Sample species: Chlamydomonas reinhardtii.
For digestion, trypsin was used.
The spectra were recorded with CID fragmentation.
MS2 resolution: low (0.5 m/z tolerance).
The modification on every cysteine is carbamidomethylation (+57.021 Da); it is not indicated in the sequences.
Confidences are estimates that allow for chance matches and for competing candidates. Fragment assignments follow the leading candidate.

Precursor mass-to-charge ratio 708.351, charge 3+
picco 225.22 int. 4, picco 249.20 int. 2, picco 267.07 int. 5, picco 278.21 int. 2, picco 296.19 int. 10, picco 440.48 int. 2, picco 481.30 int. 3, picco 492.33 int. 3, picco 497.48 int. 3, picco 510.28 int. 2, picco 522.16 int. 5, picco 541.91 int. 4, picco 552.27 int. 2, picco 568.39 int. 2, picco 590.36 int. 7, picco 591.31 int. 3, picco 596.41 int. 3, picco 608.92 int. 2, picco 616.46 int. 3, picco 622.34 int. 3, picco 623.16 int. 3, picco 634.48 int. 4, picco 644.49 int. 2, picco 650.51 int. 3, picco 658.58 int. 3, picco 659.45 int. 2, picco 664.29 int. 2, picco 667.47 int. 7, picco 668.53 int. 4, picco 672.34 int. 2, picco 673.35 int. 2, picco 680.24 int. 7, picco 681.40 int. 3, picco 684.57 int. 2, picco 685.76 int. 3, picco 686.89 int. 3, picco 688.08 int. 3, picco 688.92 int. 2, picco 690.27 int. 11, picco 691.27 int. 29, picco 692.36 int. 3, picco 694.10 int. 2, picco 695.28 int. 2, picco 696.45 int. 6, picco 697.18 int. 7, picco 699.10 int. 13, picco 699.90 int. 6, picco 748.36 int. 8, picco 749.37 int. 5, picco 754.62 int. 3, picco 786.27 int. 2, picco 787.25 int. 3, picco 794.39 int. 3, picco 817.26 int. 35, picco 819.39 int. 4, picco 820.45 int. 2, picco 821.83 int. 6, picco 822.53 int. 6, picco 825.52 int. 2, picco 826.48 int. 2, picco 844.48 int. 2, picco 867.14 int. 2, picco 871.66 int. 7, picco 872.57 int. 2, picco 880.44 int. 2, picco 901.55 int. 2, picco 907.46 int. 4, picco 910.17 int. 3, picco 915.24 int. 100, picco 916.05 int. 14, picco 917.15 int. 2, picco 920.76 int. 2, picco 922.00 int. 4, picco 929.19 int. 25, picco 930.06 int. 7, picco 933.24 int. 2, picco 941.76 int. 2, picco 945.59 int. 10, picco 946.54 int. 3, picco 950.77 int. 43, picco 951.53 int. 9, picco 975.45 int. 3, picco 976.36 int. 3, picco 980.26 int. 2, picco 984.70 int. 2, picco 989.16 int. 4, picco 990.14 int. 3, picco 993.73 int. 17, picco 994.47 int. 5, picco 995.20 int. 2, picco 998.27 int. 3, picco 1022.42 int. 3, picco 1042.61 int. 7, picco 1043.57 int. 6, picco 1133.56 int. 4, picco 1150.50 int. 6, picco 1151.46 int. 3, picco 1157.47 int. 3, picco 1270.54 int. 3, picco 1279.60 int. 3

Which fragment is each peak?
  929.19 y18++
  993.73 y19++
  945.59 b18++
  680.24 b6
  267.07 b2
  616.46 y6
  481.30 b4
  681.40 b6 isotope
  901.55 y8
  552.27 b5
  880.44 b8

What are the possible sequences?
1. HEDVAQAEAEAAERPTIASK (prob. 99%)

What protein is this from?
Uncharacterized protein (CHLRE_01g022750v5, A0A2K3E663), residues 2474 to 2493.

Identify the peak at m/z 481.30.
The peak at m/z 481.30 is b4: the first 4 residues (HEDV), charge 1+.

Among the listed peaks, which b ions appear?
b2, b4, b5, b6, b8 and b18.

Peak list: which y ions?
y6, y8, y18 and y19.